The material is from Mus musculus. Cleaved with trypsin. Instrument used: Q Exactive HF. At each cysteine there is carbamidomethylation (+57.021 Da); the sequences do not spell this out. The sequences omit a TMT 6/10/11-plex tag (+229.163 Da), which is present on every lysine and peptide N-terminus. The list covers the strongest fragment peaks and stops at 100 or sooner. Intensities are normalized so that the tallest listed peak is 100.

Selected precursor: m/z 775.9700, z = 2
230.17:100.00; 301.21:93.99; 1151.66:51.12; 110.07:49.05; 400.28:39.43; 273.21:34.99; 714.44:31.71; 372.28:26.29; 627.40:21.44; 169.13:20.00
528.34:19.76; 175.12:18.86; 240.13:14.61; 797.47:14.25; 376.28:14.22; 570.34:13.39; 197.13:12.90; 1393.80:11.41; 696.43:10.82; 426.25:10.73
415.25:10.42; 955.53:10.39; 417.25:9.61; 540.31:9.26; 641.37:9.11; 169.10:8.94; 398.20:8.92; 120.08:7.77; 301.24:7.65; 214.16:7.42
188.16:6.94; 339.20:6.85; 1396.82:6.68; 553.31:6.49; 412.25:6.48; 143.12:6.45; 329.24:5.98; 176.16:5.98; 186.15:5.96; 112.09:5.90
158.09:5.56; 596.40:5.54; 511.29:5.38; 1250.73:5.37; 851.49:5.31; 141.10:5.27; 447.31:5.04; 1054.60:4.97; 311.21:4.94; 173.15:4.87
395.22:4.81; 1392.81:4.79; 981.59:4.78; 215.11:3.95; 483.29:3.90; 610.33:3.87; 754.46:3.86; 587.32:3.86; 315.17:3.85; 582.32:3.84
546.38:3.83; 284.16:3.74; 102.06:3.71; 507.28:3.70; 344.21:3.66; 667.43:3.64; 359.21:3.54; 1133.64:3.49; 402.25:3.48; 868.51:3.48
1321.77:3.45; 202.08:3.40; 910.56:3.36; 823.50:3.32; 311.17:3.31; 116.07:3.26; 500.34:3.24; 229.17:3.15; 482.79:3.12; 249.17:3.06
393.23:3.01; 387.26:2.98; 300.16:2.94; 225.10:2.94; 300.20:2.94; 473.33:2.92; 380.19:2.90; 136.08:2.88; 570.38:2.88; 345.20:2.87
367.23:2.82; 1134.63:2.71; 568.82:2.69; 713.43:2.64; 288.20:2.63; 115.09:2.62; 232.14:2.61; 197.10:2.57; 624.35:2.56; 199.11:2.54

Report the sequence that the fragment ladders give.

A precursor at m/z 775.9700 with charge 2+ means a neutral mass of 1549.925 Da.

y series from the C-terminal end, starting value H2O + H+ (19.018):
y1 175.12: +156.10 = R
y2 232.14: +57.02 = G
y4 402.25: +170.11 = possibly A + V, or G + L/I (order not shown)
y6 570.34: +168.09 = possibly A + P (order not shown)
y7 641.37: +71.03 = A
y8 754.46: +113.09 = L/I
y9 868.51: +114.05 = N
y10 955.53: +87.02 = S
y11 1054.60: +99.07 = V
y12 1151.66: +97.06 = P
y13 1250.73: +99.07 = V
Last y -> MH+ (whole peptide): 300.20 = A with the terminal +229.16

b ions in order from the N-terminus, measured from a proton (1.007):
b1 301.21: +300.20 = A with the terminal +229.16
b2 400.28: +99.07 = V
b4 596.40: +196.12 = possibly P + V (order not shown)
b6 797.47: +201.07 = possibly N + S (order not shown)
b7 910.56: +113.09 = L/I
b8 981.59: +71.03 = A

Reading, N- to C-terminus: AVPVSNLA[gap 168.09][gap 170.11]GR (unresolved stretches are given as masses). Leu and Ile weigh the same, so both are written L.

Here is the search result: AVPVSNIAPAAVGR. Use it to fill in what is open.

Gap 168.09 -> PA (168.090)
Gap 170.11 -> AV (170.106)
Total: 1549.914 Da calculated, 1549.925 Da from the precursor.

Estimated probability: 99%
Assigned peaks: 175.12 is y_1, 232.14 is y_2, 402.25 is y_4, 570.34 is y_6, 641.37 is y_7, 754.46 is y_8, 868.51 is y_9, 955.53 is y_10, 1054.60 is y_11, 1151.66 is y_12, 1250.73 is y_13, 301.21 is b_1, 400.28 is b_2, 596.40 is b_4, 797.47 is b_6, 910.56 is b_7, 981.59 is b_8, 158.09 is y_1-17, 215.11 is y_2-17, 553.31 is y_6-17, 624.35 is y_7-17, 1133.64 is y_12-18, 1134.63 is y_12-17, 273.21 is a_1, 372.28 is a_2, 240.13 is internal-APA, 284.16 is internal-PVS, 311.17 is internal-APAA, 315.17 is internal-SNI, 339.20 is internal-PAAV, 398.20 is internal-PVSN, 511.29 is internal-PVSNI, 582.32 is internal-PVSNIA, 112.09 is immonium R-17, 230.17 is tag ion